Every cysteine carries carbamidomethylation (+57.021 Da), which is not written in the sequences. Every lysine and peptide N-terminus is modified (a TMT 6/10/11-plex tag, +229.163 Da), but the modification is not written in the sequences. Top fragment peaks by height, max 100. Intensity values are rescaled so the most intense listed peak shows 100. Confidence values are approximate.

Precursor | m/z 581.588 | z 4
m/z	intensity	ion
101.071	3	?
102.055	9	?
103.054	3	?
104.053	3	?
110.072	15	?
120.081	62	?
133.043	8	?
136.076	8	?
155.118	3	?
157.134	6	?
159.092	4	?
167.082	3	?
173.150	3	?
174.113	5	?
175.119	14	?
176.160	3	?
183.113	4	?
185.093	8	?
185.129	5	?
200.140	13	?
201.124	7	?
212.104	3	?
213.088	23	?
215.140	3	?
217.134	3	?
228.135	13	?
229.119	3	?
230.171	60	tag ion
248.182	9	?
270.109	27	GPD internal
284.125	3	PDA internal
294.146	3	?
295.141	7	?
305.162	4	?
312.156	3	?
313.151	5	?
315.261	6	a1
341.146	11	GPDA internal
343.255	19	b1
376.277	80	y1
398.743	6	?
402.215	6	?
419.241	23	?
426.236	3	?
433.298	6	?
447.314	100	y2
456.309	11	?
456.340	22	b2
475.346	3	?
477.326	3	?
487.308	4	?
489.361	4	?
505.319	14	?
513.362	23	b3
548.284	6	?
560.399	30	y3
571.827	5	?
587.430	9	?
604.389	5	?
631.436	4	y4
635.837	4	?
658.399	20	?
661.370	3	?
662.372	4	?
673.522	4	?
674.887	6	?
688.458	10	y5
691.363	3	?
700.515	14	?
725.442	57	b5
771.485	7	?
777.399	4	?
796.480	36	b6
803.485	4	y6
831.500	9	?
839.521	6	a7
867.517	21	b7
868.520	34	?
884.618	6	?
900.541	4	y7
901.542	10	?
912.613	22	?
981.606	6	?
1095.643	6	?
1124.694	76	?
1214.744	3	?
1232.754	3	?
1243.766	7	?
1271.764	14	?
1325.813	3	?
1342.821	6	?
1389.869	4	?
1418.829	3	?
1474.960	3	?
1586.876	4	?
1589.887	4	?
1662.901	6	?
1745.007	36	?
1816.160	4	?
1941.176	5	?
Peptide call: LLGPDAAINLTDPDGALAK - near certain
Chemical formula: C98[13C]8H177N23[15N]2O32 | Matched intensity: 42% | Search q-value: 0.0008 | Taxon: Homo sapiens | Order not fixed by the main ion series: P4-D5, I8-D12

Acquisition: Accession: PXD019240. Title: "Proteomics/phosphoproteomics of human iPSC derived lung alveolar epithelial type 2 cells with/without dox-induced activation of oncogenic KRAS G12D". In terms of species, the sample is from Homo sapiens. Conditions of this sample: strain: iPSC line with NKX2-1 GFP and SFTPC tdTomato reporters; material: iPSC-derived alveolar epithelial type 2 cells; genotype: doxycycline-inducible KRAS G12D in AAVS1; extract: whole proteome; tmt mix: doxycycline vs vehicle. Enzyme: trypsin. Instrument of acquisition: Q Exactive HF-X. The peak lists were processed by MaxQuant, which moves fragments of known charge to their 1+ m/z.